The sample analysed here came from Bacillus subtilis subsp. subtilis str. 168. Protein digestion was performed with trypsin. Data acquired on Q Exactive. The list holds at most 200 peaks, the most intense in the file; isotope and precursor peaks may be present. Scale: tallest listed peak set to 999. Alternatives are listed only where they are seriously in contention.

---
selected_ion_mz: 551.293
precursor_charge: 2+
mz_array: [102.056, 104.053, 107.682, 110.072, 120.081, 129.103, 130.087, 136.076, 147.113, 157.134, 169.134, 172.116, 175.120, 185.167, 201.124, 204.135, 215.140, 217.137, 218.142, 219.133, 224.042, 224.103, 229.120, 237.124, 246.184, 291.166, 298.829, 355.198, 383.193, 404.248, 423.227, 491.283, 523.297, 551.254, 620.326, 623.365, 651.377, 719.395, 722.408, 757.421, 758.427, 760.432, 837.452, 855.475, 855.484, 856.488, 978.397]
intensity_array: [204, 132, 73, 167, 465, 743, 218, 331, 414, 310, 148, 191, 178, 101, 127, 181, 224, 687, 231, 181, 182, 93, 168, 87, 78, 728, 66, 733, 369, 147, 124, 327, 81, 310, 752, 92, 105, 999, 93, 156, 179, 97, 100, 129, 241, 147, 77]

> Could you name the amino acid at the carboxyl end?
Lysine, K.

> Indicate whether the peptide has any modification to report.
Yes, the peptide carries cyclisation to pyroglutamate on the N-terminus.

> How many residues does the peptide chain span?
Peptide length = 11 residues.

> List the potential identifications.
(-17.03)-QSAIVESISGK
ID confidence: 0.99

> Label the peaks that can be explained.
y1: 147.113
y2: 204.135
y3: 291.166
y4: 404.248
y5: 491.283
y6: 620.326
y7: 719.395
b4: 383.193
y1-H2O: 129.103
y1-NH3: 130.087
a4: 355.198
immonium E: 102.056